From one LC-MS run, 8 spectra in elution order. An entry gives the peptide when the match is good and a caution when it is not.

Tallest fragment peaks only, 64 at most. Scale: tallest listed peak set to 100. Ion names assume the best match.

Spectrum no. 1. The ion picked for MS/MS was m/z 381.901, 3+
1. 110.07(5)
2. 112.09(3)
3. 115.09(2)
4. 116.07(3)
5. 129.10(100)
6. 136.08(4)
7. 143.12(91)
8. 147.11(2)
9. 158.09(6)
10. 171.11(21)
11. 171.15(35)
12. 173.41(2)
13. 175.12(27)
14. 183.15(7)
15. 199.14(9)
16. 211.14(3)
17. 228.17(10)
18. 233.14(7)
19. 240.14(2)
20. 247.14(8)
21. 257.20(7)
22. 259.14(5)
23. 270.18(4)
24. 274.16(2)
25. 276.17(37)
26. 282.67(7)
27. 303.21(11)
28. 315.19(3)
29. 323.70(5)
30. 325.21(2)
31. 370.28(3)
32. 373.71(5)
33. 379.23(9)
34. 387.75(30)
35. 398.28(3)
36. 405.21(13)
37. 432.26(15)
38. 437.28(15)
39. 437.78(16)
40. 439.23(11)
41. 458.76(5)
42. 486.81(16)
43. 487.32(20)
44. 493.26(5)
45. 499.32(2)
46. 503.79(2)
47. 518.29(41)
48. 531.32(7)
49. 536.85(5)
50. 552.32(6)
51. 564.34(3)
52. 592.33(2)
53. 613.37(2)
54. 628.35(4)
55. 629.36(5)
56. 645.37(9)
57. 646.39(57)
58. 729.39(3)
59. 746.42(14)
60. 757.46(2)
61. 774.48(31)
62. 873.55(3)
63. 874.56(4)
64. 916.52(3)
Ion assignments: y1 +R = 175.12 | y2 +T = 276.17 | y3 +E = 405.21 | y4 +L = 518.29 | y5 +K = 646.39 | y5^2 = 323.70 | y1-17 = 158.09 | y2-17 = 259.14 | y5-17 = 629.36 | y5-17^2 = 315.19 | b2-17 = 240.14 | imm(R-17) = 112.09
Likeliest peptide: KQIQKLETR [95%]
Calculated monoisotopic mass: 1142.6772 Da
Protein: Myosin-3 (MYH3, P11055)
Observed mass: 1142.681 Da
Apparently also in the isolation window: HRAQVIYTR (3+, m/z 381.89): y3 = 439.23 | b4 = 493.26 | y4 = 552.32 | b5 = 592.33

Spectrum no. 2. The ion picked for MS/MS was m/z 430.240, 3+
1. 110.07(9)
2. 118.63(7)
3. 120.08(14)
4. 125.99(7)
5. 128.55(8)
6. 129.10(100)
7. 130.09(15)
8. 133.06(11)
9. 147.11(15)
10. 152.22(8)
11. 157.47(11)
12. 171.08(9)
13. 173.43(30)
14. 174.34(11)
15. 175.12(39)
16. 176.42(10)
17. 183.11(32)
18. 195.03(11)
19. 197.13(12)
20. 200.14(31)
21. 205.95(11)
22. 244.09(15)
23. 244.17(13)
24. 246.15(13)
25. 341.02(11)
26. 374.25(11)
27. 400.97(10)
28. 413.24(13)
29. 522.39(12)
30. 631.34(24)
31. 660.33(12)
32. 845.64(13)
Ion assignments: none made
Likeliest peptide: no peptide assigned
Observed mass: 1287.698 Da

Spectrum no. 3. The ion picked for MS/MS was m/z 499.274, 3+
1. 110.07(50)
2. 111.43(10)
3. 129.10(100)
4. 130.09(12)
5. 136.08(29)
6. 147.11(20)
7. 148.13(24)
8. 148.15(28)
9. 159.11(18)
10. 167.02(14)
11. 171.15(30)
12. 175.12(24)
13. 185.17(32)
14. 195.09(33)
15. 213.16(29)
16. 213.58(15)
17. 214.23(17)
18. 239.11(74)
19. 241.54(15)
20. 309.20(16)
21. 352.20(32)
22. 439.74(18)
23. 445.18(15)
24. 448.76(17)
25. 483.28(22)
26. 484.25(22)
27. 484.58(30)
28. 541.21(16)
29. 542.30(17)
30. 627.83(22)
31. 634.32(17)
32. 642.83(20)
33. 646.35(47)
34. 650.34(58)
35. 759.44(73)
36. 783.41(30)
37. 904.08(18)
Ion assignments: none made
Likeliest peptide: not identified
Observed mass: 1494.800 Da

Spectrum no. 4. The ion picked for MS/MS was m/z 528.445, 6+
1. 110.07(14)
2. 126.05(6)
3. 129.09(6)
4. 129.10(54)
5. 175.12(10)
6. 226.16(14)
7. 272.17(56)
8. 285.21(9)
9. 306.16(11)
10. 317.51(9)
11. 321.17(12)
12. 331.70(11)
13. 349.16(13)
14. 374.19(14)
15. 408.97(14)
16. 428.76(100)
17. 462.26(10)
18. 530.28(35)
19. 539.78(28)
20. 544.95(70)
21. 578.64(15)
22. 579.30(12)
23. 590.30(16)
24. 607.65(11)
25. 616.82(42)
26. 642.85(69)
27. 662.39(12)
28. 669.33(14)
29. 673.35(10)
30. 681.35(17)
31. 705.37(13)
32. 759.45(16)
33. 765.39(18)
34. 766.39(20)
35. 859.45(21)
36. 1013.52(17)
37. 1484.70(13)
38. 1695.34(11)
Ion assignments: y1 +R = 175.12 | y2 +P = 272.17 | y10^2 = 530.28 | y12^2 +PK = 642.85 | y16^3 = 544.95 | y17^3 +T = 578.64 | y18^3 +S = 607.65 | b4 = 374.19 | b13^2 = 539.78 | b15^2 +PG = 616.82 | b16^2 +L = 673.35 | b14-18^2 = 579.30 | int. PK = 226.16 | imm(H) = 110.07
Likeliest peptide: GGKMPGGPKPGGGPGLSTPGGHPKPPHRGGGEPR [90%]
Calculated monoisotopic mass: 3164.6163 Da
Protein: Splicing factor, proline- and glutamine-rich (SFPQ, P23246)
Observed mass: 3164.626 Da

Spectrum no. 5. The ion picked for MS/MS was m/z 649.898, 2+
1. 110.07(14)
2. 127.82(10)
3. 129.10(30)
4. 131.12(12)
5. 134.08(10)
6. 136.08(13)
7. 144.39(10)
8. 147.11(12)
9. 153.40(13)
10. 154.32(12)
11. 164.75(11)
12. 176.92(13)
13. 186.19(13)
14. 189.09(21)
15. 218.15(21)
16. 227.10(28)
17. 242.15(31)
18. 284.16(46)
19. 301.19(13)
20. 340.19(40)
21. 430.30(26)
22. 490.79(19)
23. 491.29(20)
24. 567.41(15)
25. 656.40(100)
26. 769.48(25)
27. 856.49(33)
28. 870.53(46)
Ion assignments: none made
Likeliest peptide: unidentified
Observed mass: 1297.781 Da

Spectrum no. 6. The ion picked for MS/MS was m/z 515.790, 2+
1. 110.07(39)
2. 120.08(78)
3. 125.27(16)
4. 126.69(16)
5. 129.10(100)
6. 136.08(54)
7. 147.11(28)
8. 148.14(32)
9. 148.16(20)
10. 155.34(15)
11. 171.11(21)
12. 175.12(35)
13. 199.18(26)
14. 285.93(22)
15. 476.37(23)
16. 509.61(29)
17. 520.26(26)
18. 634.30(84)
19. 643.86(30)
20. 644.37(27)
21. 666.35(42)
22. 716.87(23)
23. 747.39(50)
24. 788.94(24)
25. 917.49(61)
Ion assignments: y1 +R = 175.12 | y4 +DMV = 520.26 | y5 +N = 634.30 | y6 +I = 747.39 | y8 +GL = 917.49 | b2 +IG = 171.11
Likeliest peptide: IGLINDMVR [98%]
Calculated monoisotopic mass: 1029.5641 Da
Protein: Eukaryotic translation initiation factor 3 subunit A (EIF3A, Q14152)
Observed mass: 1029.565 Da

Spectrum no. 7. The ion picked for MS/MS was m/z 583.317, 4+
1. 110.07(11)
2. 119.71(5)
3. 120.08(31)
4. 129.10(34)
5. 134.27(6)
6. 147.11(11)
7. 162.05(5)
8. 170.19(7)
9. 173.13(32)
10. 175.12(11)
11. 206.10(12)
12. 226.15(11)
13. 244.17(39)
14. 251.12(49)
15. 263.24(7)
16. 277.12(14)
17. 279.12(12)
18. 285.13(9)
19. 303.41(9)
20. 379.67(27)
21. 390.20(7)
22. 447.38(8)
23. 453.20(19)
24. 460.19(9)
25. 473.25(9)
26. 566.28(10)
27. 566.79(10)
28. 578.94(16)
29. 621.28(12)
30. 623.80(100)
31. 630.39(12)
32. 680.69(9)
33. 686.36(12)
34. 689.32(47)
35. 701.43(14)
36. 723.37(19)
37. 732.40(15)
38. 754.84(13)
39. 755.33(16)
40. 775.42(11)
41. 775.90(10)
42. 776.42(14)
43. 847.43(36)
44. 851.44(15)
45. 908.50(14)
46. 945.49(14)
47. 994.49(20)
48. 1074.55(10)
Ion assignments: none made
Likeliest peptide: no confident match
Observed mass: 2329.239 Da

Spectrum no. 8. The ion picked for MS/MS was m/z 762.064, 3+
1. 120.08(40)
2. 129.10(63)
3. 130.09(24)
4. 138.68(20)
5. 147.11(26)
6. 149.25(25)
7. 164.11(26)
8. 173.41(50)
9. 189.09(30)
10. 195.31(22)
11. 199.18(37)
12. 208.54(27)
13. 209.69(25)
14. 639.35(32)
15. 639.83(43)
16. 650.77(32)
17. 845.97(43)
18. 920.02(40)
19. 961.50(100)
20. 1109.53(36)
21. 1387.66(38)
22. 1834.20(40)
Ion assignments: none made
Likeliest peptide: none found
Observed mass: 2283.170 Da

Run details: The sample comes from Homo sapiens. Conditions of this sample: strain: HepG2; material: cell lysate; extract: RNA pulldown, in-gel tryptic digest. Digest: trypsin. Setup: Orbitrap Fusion, HCD.